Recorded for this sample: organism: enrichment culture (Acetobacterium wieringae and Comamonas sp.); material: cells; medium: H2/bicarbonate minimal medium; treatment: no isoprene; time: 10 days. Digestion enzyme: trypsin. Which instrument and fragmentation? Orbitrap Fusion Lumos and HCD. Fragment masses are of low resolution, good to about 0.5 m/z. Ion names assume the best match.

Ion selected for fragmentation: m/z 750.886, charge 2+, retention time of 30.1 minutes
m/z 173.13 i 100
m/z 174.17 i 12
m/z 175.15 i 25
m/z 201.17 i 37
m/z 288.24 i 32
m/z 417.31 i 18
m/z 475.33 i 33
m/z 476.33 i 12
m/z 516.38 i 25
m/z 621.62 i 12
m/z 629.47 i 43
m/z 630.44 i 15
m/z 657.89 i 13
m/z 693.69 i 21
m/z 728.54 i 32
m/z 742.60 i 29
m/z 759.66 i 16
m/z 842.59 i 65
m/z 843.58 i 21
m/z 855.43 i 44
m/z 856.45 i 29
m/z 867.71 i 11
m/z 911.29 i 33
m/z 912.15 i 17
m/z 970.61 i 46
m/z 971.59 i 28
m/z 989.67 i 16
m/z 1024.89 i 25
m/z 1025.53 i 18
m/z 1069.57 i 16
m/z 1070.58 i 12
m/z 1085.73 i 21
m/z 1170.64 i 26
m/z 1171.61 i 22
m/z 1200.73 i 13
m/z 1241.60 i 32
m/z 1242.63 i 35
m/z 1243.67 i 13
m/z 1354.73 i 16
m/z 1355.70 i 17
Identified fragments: y1 175.15; y2 288.24; y3 417.31; y4 516.38; y5 629.47; y5 iso1 630.44; y11++ 657.89; y12++ 693.69; y6 728.54; y7 842.59; y7 iso1 843.58; b8-NH3 855.43; b8-NH3 iso1 856.45; y8 970.61; y8 iso1 971.59; y9 1085.73; y10 1200.73
Putative peptide: DANDDKNVIVEIR
Reliability: very strong
Modified residues: none
Molecular formula: C62H105N19O24
Matched intensity: 47%
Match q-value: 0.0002
Precursor neutral mass: 1499.757 Da